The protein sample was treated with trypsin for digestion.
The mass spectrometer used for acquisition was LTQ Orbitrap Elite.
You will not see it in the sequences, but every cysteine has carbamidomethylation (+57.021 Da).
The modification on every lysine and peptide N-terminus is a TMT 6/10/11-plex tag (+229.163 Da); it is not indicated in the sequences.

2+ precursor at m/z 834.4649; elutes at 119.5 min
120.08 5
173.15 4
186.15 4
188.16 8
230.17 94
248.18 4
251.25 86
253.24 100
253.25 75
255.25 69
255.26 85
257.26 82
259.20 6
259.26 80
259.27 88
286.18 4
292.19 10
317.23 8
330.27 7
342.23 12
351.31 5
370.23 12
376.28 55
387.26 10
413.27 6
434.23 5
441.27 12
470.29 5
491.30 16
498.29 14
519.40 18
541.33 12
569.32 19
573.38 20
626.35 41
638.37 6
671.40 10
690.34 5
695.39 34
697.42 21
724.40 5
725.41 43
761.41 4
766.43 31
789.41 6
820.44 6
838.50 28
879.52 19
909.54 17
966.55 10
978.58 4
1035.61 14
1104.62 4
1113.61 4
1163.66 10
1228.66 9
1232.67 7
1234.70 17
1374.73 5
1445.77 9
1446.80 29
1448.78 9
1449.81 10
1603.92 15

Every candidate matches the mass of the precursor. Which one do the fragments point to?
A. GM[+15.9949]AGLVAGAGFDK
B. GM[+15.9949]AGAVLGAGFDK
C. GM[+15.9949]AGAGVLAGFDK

Option C.

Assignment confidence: secure
Fragment matches: y1 376.28 | y2 491.30 | y3 638.37 | y4 695.39 | y5 766.43 | y6 879.52 | y7 978.58 | y8 1035.61 | y10 1163.66 | y11 1234.70 | b2 434.23 | b6 690.34 | b7 789.41 | b2-CH4SO 370.23 | b3-CH4SO 441.27 | b4-CH4SO 498.29 | b5-CH4SO 569.32 | b6-CH4SO 626.35 | b7-CH4SO 725.41 | b8-CH4SO 838.50 | b9-CH4SO 909.54 | b12-CH4SO 1228.66 | a1 259.20 | a7 761.41 | imm F 120.08 | whole tag 230.17